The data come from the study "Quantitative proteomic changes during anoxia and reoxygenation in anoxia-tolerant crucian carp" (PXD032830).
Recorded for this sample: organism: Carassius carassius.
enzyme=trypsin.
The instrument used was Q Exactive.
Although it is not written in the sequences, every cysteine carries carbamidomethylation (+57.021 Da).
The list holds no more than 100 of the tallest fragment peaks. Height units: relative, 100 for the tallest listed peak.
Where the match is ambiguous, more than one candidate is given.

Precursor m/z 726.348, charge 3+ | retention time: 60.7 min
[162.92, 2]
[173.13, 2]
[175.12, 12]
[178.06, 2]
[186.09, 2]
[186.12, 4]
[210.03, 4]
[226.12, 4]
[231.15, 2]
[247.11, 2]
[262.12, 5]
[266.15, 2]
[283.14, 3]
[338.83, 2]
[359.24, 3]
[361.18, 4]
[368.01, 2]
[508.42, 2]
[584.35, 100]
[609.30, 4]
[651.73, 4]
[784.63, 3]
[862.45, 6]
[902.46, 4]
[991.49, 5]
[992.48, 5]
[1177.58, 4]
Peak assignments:
| m/z | ion |
|---|---|
| 175.12 | y1 |
| 359.24 | y3 |
| 584.35 | y5 |
| 862.45 | y7 |
| 991.49 | y8 |
| 609.30 | b5 |
| 186.09 | AN internal |
| 186.12 | GK internal |
| 226.12 | PQ internal |
Candidate: KFFDANYDGKEYDPQLAR
Estimated probability: 0.85
Other contenders: other - 0.15
Modified residues: none
Calculated monoisotopic mass: 2176.0225 Da
Explained intensity: 72%
Bonds covered: 6 of 17
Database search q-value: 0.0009
Neutral mass: 2176.022 Da
Residues whose order the peaks leave open: K1-A5, N6-K10, Y12-D13, P14-Q15, L16-A17